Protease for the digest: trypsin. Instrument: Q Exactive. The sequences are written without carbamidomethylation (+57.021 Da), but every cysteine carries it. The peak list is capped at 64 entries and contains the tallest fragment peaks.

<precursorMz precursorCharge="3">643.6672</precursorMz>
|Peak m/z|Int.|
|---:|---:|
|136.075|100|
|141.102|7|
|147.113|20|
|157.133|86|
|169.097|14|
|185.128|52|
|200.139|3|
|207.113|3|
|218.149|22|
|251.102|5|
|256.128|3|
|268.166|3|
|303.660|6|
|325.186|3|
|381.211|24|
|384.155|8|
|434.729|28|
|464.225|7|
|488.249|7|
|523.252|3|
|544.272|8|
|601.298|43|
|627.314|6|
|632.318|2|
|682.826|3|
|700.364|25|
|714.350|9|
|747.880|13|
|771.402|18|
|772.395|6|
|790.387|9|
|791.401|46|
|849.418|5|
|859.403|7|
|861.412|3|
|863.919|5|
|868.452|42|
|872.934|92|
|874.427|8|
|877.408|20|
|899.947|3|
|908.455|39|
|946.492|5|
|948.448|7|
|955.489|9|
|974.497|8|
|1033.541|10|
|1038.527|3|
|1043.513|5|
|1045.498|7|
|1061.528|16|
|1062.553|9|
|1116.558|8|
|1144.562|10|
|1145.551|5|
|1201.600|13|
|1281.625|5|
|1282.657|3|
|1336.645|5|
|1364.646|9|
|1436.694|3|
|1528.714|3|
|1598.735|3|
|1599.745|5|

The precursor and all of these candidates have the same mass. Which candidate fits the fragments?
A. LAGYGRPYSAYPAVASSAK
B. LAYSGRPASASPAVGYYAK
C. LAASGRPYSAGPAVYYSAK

Result: B, LAYSGRPASASPAVGYYAK. Matched b and y ions per candidate: 5 for A, 18 for B and 7 for C.

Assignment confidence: very high
Peaks accounted for:
  136.08 immonium Y
  141.10 int. PA-CO
  147.11 y1
  157.13 a2
  169.10 int. PA
  185.13 b2
  200.14 y2-H2O
  218.15 y2
  251.10 int. YS
  256.13 int. PAS
  268.17 int. PAV
  325.19 int. PAVG
  381.21 y3
  384.16 int. GYY
  434.73 y8++
  464.23 int. YSGR
  488.25 int. PAVGY
  544.27 y4
  601.30 y5
  632.32 y13-H2O++
  700.36 y6
  747.88 y15++
  771.40 y7
  791.40 y16++
  863.92 y17-H2O++
  868.45 y8
  872.93 y17++
  899.95 y18-NH3++
  908.46 y18++
  955.49 y9
  974.50 b10
  1033.54 a11
  1043.51 b11-H2O
  1061.53 b11
  1281.63 y13